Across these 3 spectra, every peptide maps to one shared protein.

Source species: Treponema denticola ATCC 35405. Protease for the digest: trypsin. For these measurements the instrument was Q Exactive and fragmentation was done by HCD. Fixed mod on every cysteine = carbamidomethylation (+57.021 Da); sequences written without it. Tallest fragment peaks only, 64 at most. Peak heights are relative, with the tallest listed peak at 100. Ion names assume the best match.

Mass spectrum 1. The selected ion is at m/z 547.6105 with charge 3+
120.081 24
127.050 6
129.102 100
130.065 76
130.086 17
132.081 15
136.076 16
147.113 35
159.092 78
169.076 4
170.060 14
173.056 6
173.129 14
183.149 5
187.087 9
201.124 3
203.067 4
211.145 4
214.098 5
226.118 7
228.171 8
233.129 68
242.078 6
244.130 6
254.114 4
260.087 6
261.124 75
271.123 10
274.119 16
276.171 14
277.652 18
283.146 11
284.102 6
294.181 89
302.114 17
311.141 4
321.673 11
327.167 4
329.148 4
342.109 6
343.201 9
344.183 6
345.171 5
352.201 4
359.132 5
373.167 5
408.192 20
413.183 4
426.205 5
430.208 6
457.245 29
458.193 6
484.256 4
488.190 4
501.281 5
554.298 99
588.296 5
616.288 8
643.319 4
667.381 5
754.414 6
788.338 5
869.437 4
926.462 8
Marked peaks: Imm-F = 120.081 | y1-H2O = 129.102 | y1-NH3 = 130.086 | Imm-Y = 136.076 | y1 = 147.113 | Imm-W = 159.092 | internal GD = 173.056 | internal SL-CO = 173.129 | internal SL = 201.124 | internal DS = 203.067 | b2-NH3 = 211.145 | b2 = 228.171 | internal PY-CO = 233.129 | internal GDS-H2O = 242.078 | internal KD = 244.130 | internal GDS = 260.087 | internal PY = 261.124 | internal DW-CO = 274.119 | y2-H2O = 276.171 | y4^2+ = 277.652 | internal YF-CO = 283.146 | y2 = 294.181 | internal DW = 302.114 | internal YF = 311.141 | b3 = 343.201 | internal WW-CO = 345.171 | internal WGD = 359.132 | internal WW = 373.167 | internal PYF = 408.192 | internal KDW = 430.208 | y3 = 457.245 | internal DWW = 488.190 | y4 = 554.298 | internal KDWW = 616.288 | y5 = 667.381 | y6 = 754.414 | y7 = 869.437 | y8 = 926.462
Proposed sequence: VKDWWGDSLPYFK, very strong

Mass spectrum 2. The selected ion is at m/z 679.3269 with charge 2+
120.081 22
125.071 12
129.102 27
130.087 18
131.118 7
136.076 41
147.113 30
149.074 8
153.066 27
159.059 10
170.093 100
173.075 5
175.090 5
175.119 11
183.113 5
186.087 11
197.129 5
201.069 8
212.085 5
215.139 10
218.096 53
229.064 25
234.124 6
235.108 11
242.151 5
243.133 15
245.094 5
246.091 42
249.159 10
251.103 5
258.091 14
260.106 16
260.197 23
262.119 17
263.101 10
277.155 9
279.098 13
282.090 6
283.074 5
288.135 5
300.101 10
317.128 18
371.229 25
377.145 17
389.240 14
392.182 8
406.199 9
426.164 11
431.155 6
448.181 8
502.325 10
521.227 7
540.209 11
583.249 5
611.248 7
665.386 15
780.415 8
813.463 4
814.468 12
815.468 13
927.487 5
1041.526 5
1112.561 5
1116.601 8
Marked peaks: Imm-F = 120.081 | y1-H2O = 129.102 | y1-NH3 = 130.087 | Imm-Y = 136.076 | y1 = 147.113 | internal AN = 186.087 | internal IE-CO = 215.139 | a2 = 218.096 | b2-NH3 = 229.064 | internal NF-CO = 234.124 | internal FD-CO = 235.108 | internal IE = 243.133 | b2 = 246.091 | internal YI-CO = 249.159 | internal DY-CO = 251.103 | y2 = 260.197 | internal NF = 262.119 | internal FD = 263.101 | internal YI = 277.155 | internal DY = 279.098 | b3-NH3 = 300.101 | b3 = 317.128 | y3-H2O = 371.229 | internal NFD = 377.145 | y3 = 389.240 | internal DYI = 392.182 | internal YIE = 406.199 | internal FDY = 426.164 | internal ANFD = 448.181 | y4 = 502.325 | internal DYIE = 521.227 | internal NFDY = 540.209 | y5 = 665.386 | y6 = 780.415 | y7 = 927.487 | y8 = 1041.526 | y9 = 1112.561
Proposed sequence: NMANFDYIEIK, very strong

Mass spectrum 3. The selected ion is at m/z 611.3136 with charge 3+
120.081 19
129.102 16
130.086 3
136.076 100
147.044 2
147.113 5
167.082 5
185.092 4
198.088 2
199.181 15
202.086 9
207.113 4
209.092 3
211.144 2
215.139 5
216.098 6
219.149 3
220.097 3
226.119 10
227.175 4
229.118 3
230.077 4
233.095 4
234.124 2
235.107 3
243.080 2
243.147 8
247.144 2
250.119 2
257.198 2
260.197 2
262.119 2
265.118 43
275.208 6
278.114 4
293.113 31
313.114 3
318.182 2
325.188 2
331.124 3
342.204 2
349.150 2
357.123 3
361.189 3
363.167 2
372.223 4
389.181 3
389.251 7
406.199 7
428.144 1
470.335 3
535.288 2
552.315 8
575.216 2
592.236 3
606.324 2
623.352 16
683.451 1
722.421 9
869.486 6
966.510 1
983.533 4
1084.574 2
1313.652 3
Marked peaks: Imm-F = 120.081 | y1-H2O = 129.102 | y1-NH3 = 130.086 | Imm-Y = 136.076 | y1 = 147.113 | internal NT-H2O = 198.088 | internal LI-CO = 199.181 | internal AY-CO = 207.113 | internal NT = 216.098 | internal FV-CO = 219.149 | internal LI = 227.175 | internal ID = 229.118 | internal DN = 230.077 | internal NF-CO = 234.124 | internal AY = 235.107 | internal NK = 243.147 | internal FV = 247.144 | internal YN-CO = 250.119 | y2-H2O = 257.198 | internal NF = 262.119 | a2 = 265.118 | y2 = 275.208 | internal YN = 278.114 | b2 = 293.113 | internal DNT-H2O = 313.114 | internal FVA = 318.182 | internal DNT = 331.124 | internal LID = 342.204 | internal AYN = 349.150 | internal NFV = 361.189 | internal TNF = 363.167 | y3-NH3 = 372.223 | y3 = 389.251 | b3 = 406.199 | y4-NH3 = 535.288 | y4 = 552.315 | y5-NH3 = 606.324 | y5 = 623.352 | y6 = 722.421 | y7 = 869.486 | y8-NH3 = 966.510 | y8 = 983.533 | y9 = 1084.574 | y11 = 1313.652
Proposed sequence: YELIDNTNFVAYNKK, very strong

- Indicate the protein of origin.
  Oligopeptide/dipeptide ABC transporter, periplasmic peptide-binding protein, putative (TDE_0985, Q73P15).

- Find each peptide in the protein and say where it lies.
  YELIDNTNFVAYNKK (217-231), VKDWWGDSLPYFK (275-287), NMANFDYIEIK (288-298).

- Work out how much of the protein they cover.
  Coverage = 39/645 residues = 6%.